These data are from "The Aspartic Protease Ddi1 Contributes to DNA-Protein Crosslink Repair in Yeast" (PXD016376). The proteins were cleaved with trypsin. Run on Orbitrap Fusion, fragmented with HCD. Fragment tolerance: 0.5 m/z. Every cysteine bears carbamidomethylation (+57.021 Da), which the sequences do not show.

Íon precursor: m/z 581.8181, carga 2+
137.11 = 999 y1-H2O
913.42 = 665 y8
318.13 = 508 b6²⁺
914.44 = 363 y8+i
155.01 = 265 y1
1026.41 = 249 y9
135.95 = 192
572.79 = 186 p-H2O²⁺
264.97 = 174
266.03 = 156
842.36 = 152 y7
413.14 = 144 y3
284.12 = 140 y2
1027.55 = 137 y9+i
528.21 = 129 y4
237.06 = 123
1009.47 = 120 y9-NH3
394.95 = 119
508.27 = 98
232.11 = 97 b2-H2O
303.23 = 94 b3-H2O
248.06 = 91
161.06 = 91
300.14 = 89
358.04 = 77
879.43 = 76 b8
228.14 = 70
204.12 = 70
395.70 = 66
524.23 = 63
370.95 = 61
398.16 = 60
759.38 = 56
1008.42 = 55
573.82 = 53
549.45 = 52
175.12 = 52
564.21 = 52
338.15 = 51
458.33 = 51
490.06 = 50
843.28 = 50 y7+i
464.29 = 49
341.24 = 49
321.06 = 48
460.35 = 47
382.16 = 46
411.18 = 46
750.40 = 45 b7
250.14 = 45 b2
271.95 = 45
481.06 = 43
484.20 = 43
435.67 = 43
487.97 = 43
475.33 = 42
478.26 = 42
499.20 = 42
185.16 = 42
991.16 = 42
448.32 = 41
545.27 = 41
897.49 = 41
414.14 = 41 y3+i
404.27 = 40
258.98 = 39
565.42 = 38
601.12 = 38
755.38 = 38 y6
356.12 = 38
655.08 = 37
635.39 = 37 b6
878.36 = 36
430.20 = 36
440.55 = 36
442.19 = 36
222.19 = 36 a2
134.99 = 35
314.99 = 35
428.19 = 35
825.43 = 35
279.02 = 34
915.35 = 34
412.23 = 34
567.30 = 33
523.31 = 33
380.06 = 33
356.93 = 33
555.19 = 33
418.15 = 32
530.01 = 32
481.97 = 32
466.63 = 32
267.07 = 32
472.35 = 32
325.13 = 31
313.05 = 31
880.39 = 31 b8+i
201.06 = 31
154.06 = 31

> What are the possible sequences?
K(+8.01)LASNLDEEK(+8.01) [firm]

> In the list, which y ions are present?
y1, y2, y3, y4, y6, y7, y8 and y9.

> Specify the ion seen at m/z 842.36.
The ion y7 accounts for m/z 842.36: the last 7 residues (SNLDEEK), charge 1+.

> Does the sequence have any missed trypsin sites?
It has none.